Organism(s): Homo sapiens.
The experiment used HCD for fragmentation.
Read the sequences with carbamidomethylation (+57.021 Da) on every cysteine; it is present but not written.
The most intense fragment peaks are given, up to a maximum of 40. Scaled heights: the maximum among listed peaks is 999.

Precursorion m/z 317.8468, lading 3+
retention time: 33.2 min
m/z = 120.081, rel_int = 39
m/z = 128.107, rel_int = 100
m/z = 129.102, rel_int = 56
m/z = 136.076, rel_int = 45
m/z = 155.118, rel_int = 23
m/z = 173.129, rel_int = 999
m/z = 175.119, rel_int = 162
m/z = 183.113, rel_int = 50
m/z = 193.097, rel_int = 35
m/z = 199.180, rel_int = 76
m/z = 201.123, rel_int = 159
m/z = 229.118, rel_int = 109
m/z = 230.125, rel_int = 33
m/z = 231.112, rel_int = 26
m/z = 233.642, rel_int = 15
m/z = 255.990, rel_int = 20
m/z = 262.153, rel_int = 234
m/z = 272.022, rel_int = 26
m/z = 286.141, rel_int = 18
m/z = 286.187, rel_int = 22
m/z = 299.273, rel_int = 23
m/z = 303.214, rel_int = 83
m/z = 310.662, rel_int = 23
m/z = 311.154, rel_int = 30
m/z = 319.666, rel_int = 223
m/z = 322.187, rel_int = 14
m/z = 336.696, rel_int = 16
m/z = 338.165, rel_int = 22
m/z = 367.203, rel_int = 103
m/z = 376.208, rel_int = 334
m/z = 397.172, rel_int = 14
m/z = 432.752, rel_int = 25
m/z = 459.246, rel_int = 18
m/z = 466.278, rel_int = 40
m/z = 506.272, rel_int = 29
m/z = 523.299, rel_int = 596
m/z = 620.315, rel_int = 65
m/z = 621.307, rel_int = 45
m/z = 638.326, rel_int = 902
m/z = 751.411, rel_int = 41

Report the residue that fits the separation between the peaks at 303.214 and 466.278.
The separation is 163.064, consistent with tyrosine (Y) at residue mass 163.063.

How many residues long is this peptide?
A total of 8 residues.

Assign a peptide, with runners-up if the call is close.
SIIN[Deamidated]GYKR (0.99)

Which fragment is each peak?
[(136.076, "imm Y"), (173.129, "a2"), (175.119, "y1"), (183.113, "b2-H2O"), (201.123, "b2"), (229.118, "IN[Deamidated] internal"), (233.642, "y3^2+"), (262.153, "y4^2+"), (286.141, "IN[Deamidated]G internal"), (286.187, "y2-NH3"), (303.214, "y2"), (311.154, "y5-NH3^2+"), (319.666, "y5^2+"), (376.208, "y6^2+"), (432.752, "y7^2+"), (466.278, "y3"), (506.272, "y4-NH3"), (523.299, "y4"), (638.326, "y5"), (751.411, "y6")]

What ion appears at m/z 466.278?
m/z 466.278 is identified as y3, representing the last 3 residues (YKR), charge 1+.

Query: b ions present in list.
b2.

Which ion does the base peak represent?
Peak m/z 173.129 -> a2: the first 2 residues (SI), charge 1+, minus CO.